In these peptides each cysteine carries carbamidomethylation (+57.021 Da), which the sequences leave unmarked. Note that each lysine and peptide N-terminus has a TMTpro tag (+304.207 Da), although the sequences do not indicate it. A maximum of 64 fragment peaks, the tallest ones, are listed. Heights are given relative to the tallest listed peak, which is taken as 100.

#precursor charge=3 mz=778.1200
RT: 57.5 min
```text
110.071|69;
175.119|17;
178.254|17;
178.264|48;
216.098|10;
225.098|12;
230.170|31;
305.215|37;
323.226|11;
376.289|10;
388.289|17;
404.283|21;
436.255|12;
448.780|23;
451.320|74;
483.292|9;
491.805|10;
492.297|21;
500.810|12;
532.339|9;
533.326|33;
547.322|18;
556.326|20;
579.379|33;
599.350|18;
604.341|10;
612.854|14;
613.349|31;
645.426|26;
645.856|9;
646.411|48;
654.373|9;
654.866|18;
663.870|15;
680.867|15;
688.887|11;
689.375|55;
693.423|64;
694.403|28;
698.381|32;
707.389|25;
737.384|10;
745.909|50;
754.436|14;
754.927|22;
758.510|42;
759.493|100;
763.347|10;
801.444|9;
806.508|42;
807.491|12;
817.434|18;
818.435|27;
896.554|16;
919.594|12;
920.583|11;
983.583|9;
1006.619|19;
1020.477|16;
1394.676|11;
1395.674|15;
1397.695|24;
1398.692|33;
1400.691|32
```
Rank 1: VQ[+0.9840]LLHSQNTSLINQK (confident, 98%)
Modified residues: deamidation on Q2
Error: -1.1 ppm
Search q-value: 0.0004
Observed mass: 2331.338 Da
Order not shown by the fragments: none
Marked peaks:
| m/z | ion |
|---|---|
| 110.071 | imm(H) |
| 216.098 | SQ internal |
| 225.098 | HS internal |
| 305.215 | tag ion |
| 376.289 | a1 |
| 404.283 | b1 |
| 448.780 | b5^2+ |
| 451.320 | y1 |
| 483.292 | b6-H2O^2+ |
| 492.297 | b6^2+ |
| 533.326 | b2 |
| 547.322 | b7-H2O^2+ |
| 556.326 | b7^2+ |
| 579.379 | y2 |
| 604.341 | b8-H2O^2+ |
| 613.349 | b8^2+ |
| 646.411 | b3 |
| 654.866 | b9-H2O^2+ |
| 663.870 | b9^2+ |
| 693.423 | y3 |
| 698.381 | b10-H2O^2+ |
| 707.389 | b10^2+ |
| 754.927 | b11-H2O^2+ |
| 759.493 | b4 |
| 806.508 | y4 |
| 896.554 | b5 |
| 919.594 | y5 |
| 983.583 | b6 |
| 1006.619 | y6 |

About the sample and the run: The sample under study is from Mus musculus. The sample: material: heart. Enzymatic digestion was performed using trypsin. Instrument: Orbitrap Fusion Lumos (fragmentation by HCD).